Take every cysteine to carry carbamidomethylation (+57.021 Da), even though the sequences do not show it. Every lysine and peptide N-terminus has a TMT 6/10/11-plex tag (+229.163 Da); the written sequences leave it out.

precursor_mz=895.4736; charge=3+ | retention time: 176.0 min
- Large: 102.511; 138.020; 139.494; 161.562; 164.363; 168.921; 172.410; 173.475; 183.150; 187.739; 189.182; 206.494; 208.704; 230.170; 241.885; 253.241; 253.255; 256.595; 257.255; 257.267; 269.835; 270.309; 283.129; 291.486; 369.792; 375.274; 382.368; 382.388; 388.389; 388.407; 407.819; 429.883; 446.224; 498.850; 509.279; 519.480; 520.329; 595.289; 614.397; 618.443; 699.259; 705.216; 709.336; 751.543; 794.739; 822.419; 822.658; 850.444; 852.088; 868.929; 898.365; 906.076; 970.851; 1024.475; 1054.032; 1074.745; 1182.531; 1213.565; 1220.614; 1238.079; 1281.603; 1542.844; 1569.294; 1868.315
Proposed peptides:
#1 YSDGGLSDTGVLVDLINTDGSK (fairly high, 90%)
Mods: only the fixed ones
Elemental formula: C110[13C]8H192N26[15N]2O42
Mass error: +1.2 ppm
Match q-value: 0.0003
From protein: Superoxide dismutase copper/zinc binding domain-containing protein (MGAL_10B058627, A0A8B6GG59)
Location: 787-808
Taxon: Mytilus galloprovincialis
Observed mass: 2683.399 Da
Peaks accounted for:
m/z 1024.475: b8
m/z 709.336: b5
m/z 1182.531: b10
m/z 230.170: whole tag
m/z 850.444: y6
m/z 822.419: b6
m/z 595.289: b3
m/z 1281.603: b11
m/z 1542.844: y13-NH3
m/z 520.329: y3

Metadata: Derived from Mytilus galloprovincialis. Conditions of this sample: material: oocytes; multiplexed conditions: seawater control, DMSO 1.5 M, ethylene glycol 1.5 M, each cryoprotectant with flash freezing or monitored slow freezing; fraction: 4. The protease used was trypsin. Source instrument: LTQ Orbitrap Elite.